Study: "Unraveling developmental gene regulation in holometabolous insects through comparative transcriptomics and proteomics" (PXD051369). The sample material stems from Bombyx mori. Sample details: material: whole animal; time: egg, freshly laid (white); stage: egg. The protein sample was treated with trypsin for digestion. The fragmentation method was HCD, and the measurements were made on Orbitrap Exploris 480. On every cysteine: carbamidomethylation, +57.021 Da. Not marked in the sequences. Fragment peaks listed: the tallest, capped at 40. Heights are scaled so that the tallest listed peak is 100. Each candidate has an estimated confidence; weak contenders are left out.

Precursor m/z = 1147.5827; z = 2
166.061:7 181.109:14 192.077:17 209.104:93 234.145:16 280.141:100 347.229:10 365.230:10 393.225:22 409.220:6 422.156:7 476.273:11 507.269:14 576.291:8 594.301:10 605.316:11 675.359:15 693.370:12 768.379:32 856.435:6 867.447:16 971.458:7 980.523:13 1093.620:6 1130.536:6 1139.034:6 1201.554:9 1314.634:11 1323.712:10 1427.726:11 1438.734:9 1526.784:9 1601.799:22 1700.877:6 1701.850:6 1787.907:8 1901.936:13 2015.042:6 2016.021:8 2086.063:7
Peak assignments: y2 (234.145) | y3 (347.229) | y4 (476.273) | y5 (605.316) | y6 (768.379) | y7 (867.447) | y8 (980.523) | y9 (1093.620) | y11 (1323.712) | y12 (1438.734) | y13 (1601.799) | y14 (1700.877) | y15 (1787.907) | y16 (1901.936) | y17 (2015.042) | y18 (2086.063) | b2 (209.104) | b3 (280.141) | b4 (393.225) | b5 (507.269) | b6 (594.301) | b7 (693.370) | b8 (856.435) | b9 (971.458) | b11 (1201.554) | b12 (1314.634) | b13 (1427.726) | b14 (1526.784) | b6-H2O (576.291) | b7-H2O (675.359) | a2 (181.109) | a4 (365.230) | int YEE (422.156)
Assignment: AHAINSVYDTELLVYEELSK
Confidence: 99%
Monoisotopic mass: 2293.1478 Da
Share of listed intensity explained: 91%
Bonds covered: 16 of 19
Taxon: Bombyx mori
Observed mass: 2293.151 Da
Order not shown by the fragments: A1-H2, T10-E11, S19-K20